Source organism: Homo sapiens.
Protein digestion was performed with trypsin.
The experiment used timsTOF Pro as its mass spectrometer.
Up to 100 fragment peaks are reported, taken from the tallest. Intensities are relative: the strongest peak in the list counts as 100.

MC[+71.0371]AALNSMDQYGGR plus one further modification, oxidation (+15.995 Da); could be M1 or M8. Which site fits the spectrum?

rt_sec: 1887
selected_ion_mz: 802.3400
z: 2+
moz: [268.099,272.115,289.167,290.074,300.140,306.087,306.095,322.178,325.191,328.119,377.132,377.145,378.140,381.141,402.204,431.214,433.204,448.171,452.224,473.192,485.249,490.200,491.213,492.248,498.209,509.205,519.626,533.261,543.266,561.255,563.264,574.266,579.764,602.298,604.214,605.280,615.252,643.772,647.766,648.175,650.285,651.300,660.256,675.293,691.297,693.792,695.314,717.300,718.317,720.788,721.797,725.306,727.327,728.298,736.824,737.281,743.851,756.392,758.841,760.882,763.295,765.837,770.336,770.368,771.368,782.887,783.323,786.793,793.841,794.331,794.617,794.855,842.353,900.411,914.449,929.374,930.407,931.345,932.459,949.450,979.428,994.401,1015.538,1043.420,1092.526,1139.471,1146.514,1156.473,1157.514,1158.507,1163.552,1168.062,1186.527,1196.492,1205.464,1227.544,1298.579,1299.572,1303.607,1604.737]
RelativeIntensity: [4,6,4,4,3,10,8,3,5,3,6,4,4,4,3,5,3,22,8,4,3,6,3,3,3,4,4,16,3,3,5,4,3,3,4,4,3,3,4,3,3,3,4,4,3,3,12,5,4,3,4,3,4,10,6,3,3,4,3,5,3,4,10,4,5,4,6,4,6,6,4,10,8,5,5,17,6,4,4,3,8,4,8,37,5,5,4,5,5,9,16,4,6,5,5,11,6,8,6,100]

The location is M8: MC[+71.0371]AALNSM[+15.9949]DQYGGR. Supporting ion data: b4 at 448.171, y8 at 929.374 and y9 at 1043.420. Fit: M8, not M1.

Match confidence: near certain, 99%
Peaks accounted for: y3 (289.167); b2 (306.095); b3 (377.132); b4 (448.171); y4 (452.224); a5 (533.261); b5 (561.255); y5-NH3 (563.264); y11-H2O^2 (605.280); b6 (675.293); y6 (695.314); y13-NH3^2 (728.298); y13^2 (736.824); precursor-CH4SO^2 (770.336); y7 (842.353); y8 (929.374); y9-CH4SO (979.428); y9 (1043.420); y10-NH3 (1139.471); y11-CH4SO (1163.552); y11 (1227.544); y12 (1298.579); y12 isotope (1299.572)